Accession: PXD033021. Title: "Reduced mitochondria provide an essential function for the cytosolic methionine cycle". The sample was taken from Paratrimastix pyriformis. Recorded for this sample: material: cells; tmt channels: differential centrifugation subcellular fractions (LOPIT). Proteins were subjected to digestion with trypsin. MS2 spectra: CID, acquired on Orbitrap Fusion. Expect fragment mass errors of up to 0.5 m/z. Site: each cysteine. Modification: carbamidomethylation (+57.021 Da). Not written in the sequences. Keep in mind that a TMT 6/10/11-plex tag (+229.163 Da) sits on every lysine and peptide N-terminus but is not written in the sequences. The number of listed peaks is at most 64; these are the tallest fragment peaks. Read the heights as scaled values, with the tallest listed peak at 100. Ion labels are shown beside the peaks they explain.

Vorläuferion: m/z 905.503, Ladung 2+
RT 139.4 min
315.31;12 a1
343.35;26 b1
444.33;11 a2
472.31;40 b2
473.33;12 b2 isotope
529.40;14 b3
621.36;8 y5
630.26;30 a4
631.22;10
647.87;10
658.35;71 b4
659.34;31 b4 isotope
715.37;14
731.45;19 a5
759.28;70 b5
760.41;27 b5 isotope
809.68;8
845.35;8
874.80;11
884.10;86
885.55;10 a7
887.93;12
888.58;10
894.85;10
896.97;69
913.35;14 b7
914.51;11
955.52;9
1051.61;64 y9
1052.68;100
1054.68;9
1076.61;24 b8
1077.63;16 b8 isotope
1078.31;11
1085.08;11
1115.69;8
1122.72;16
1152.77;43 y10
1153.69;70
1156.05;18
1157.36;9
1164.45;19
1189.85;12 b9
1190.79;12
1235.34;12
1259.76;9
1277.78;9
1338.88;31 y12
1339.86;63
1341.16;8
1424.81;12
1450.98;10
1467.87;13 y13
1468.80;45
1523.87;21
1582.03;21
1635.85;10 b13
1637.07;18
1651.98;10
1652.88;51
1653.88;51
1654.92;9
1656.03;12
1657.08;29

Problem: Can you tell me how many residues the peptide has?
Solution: A total of 14 residues.

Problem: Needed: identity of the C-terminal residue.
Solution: Arginine, R.

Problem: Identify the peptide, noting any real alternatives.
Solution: LEGETPGYLSFVLR 99%

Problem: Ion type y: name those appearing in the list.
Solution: y5, y9, y10, y12 and y13.

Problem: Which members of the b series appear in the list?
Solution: b1, b2, b3, b4, b5, b7, b8, b9 and b13.